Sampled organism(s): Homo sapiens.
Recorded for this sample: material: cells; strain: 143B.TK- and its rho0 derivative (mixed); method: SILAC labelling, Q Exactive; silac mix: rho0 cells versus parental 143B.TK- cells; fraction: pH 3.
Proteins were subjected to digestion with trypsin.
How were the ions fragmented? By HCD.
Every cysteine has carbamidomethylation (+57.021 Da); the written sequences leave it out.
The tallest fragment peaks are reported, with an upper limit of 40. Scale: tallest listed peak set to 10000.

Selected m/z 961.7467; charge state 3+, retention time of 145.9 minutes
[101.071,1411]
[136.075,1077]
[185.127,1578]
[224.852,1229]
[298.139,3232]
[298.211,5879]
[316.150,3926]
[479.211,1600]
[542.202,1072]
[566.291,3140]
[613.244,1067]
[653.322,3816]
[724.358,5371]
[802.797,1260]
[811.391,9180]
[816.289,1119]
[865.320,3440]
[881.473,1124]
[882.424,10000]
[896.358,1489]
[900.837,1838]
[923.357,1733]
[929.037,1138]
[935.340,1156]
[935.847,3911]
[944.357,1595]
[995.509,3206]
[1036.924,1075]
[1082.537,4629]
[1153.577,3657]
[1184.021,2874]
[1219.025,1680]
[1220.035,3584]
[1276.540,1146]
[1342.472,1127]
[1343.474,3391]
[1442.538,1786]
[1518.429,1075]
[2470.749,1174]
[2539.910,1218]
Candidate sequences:
1. DSQDASAEQSDHDDEVASLASASGGFGTK with an M+1 precursor	strong
Molecular formula: C115H176N34O53
Calculated monoisotopic mass: 2881.2122 Da
Cleavages seen: 10 of 28
Protein: Enhancer of mRNA-decapping protein 4 (EDC4, Q6P2E9)
Residues: 870-898
Precursor neutral mass: 2882.218 Da (M+1 peak)
Stretches of unproven order: D1-Q3, A5-V16, G24-K29
Peak assignments: 101.07 = Imm-Q | 185.13 = int(LA) | 566.29 = y(6) | 653.32 = y(7) | 724.36 = y(8) | 811.39 = y(9) | 865.32 = b(16)++ | 882.42 = y(10) | 900.84 = b(17)++ | 935.34 = b(18)-H2O++ | 935.85 = b(18)-NH3++ | 944.36 = b(18)++ | 995.51 = y(11) | 1082.54 = y(12) | 1153.58 = y(13) | 1219.03 = y(25)++ | 1276.54 = y(26)++